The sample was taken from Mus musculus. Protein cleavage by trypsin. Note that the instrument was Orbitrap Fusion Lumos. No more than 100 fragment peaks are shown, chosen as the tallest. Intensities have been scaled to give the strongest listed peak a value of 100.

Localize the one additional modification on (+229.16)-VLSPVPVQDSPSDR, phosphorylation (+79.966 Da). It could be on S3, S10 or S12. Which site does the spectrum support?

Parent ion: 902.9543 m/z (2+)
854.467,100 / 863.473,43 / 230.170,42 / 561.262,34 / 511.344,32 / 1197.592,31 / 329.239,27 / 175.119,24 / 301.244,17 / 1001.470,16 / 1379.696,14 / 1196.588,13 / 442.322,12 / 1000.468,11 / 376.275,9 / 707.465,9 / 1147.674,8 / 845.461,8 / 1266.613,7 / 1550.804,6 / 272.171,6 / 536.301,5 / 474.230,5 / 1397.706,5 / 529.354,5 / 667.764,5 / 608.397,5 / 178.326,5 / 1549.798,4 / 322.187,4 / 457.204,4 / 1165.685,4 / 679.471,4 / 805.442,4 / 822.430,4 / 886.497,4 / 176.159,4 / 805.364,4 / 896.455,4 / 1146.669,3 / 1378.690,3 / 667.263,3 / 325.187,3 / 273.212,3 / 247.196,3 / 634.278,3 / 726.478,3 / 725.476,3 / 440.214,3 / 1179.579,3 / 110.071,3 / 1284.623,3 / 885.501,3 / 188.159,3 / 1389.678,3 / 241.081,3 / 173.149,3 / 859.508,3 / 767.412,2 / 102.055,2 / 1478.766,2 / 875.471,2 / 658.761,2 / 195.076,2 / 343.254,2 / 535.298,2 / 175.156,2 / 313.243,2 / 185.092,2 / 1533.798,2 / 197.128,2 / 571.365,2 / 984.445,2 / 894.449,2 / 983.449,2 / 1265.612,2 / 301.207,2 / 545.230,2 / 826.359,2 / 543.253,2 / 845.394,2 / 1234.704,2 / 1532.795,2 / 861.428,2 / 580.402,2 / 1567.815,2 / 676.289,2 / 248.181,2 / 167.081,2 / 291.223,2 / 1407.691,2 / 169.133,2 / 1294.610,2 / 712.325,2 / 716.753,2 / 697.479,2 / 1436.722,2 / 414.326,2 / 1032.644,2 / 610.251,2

Ion(s) y5 at 561.262, y9 at 1000.468 and y11 at 1196.588: match for S3, no match for S10. y5 at 561.262, y9 at 1000.468 and y11 at 1196.588 will fit S3 but will not fit S12. Result: site S3, (+229.16)-VLS(+79.97)PVPVQDSPSDR.

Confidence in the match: 0.99
Ions assigned: 175.119 (y1 +R), 474.230 (y4 +PSD), 561.262 (y5 +S), 676.289 (y6 +D), 1000.468 (y9 +PVQ), 1196.588 (y11 +PV), 329.239 (b1 +(+229.16)-V), 442.322 (b2 +L), 805.442 (b5 +S(+79.97)PV), 457.204 (y4-NH3), 543.253 (y5-H2O), 983.449 (y9-NH3), 1265.612 (y12-H3PO4), 1378.690 (y13-H3PO4), 511.344 (b3-H3PO4), 608.397 (b4-H3PO4), 707.465 (b5-H3PO4), 1146.669 (b9-H3PO4), 301.244 (a1), 414.326 (a2), 894.449 (precursor-NH3++), 325.187 (internal-PVQ), 440.214 (internal-PVQD), 230.170 (tag ion), 984.445 (y9-NH3 isotope)